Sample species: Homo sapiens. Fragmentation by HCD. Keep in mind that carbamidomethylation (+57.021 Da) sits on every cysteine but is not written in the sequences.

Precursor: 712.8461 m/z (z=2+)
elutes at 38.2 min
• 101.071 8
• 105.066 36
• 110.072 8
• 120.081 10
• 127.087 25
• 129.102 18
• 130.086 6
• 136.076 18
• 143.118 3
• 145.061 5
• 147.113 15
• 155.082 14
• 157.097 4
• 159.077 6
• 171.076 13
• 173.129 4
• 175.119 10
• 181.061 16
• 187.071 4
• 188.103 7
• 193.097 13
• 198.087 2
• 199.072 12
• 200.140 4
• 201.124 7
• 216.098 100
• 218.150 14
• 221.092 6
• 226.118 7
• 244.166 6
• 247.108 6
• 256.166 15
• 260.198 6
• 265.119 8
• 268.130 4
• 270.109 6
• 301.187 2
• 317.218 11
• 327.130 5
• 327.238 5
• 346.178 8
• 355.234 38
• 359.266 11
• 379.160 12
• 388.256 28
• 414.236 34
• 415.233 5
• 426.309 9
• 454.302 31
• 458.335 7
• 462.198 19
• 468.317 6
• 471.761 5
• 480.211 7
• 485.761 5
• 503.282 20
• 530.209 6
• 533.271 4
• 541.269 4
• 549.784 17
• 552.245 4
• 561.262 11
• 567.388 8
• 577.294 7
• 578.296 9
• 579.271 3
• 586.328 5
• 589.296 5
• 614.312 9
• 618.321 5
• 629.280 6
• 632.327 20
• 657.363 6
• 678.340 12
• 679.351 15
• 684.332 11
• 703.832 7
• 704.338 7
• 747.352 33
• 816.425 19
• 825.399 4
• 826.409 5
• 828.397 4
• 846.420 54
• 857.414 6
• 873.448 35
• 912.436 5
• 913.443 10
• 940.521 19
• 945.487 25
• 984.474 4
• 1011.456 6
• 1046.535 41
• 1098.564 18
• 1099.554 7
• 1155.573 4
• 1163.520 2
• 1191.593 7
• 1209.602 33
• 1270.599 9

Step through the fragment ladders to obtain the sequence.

The precursor appears at m/z 712.8461 with charge 2+; its neutral mass is 1423.678 Da.

y ladder, starting at 19.018 for water plus a proton, read from the C-terminus:
y1 147.113: +128.095 = K
y2 218.150: +71.037 = A
y3 317.218: +99.068 = V
y4 388.256: +71.038 = A
y5 503.282: +115.026 = a mass that would fit D
y6 632.327: +129.045 = E
y7 747.352: +115.025 = D
y8 846.420: +99.068 = V
y9 945.487: +99.067 = V
y10 1046.535: +101.048 = T
y11 1209.602: +163.067 = Y
Mass difference, last y ion to MH+: 215.08 = a gap that could be N + T, or Q + S

Start at 1.007 (a proton) and follow the b series from the N-terminus:
b2 216.098: +215.091 = a gap that could be N + T, or Q + S
b3 379.160: +163.062 = Y
b4 480.211: +101.051 = T
b6 678.340: +198.129 = a mass that would fit V + V

So far the sequence reads [gap 215.091]YTVVDE[gap 115.026]AVAK, with masses in place of the unread parts.

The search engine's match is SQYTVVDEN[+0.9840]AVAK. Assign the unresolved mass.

- SQ: calculated 215.091, observed 215.091
- N[+0.9840]: calculated 115.027, observed 115.026
Calculated mass 1423.683 Da; observed 1423.678 Da.

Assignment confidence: 0.99
Annotated peaks: 101.071 (imm. Q) | 129.102 (y1-H2O) | 130.086 (y1-NH3) | 136.076 (imm. Y) | 147.113 (y1) | 159.077 (int N[+0.9840]A-CO) | 187.071 (int N[+0.9840]A) | 188.103 (a2) | 198.087 (b2-H2O) | 199.072 (b2-NH3) | 200.140 (y2-H2O) | 201.124 (y2-NH3) | 216.098 (b2) | 218.150 (y2) | 247.108 (int YT-H2O) | 265.119 (int YT) | 317.218 (y3) | 379.160 (b3) | 388.256 (y4) | 462.198 (b4-H2O) | 480.211 (b4) | 503.282 (y5) | 561.262 (b5-H2O) | 614.312 (y6-H2O) | 632.327 (y6) | 678.340 (b6) | 704.338 (parent-NH3^2+) | 747.352 (y7) | 846.420 (y8) | 945.487 (y9) | 1046.535 (y10) | 1191.593 (y11-H2O) | 1209.602 (y11)